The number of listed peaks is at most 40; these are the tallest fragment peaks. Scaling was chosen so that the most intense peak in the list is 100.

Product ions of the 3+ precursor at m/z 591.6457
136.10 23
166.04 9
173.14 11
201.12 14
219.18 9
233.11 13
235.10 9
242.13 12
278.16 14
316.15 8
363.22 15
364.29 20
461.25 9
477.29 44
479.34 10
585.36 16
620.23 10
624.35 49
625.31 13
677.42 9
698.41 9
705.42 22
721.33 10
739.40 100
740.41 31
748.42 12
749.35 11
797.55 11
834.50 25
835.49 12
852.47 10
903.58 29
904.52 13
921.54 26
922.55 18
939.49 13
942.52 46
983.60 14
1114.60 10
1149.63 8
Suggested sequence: ILHIDLESLDFNSTR 0.99
Modifications: none | Taxon: Nitrosopumilus maritimus
What each peak is: y3 (363.22) | b3 (364.29) | b8^2+ or y8-H2O^2+ (461.25) | y4 (477.29) | y5 (624.35) | y5 isotope (625.31) | a6 (677.42) | b6 or y12^2+ (705.42) | y6-H2O (721.33) | y6 (739.40) | y6 isotope (740.41) | b7 (834.50) | b7 isotope (835.49) | y7 (852.47) | b8 (921.54) | b8 isotope (922.55) | y8 (939.49) | b10 (1149.63)

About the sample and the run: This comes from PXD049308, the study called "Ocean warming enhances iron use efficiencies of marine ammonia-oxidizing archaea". organism=Nitrosopumilus maritimus SCM1. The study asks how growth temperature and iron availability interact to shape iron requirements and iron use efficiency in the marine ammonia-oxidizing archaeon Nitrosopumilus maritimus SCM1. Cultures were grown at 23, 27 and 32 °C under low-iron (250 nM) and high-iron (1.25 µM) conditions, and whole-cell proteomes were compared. Experimental condition: strain: SCM1; material: whole cells; medium: trace metal clean medium with 1 mM ammonia. Digestion enzyme: trypsin. Acquired on Orbitrap Fusion. Fragment m/z values are accurate only to about 0.5.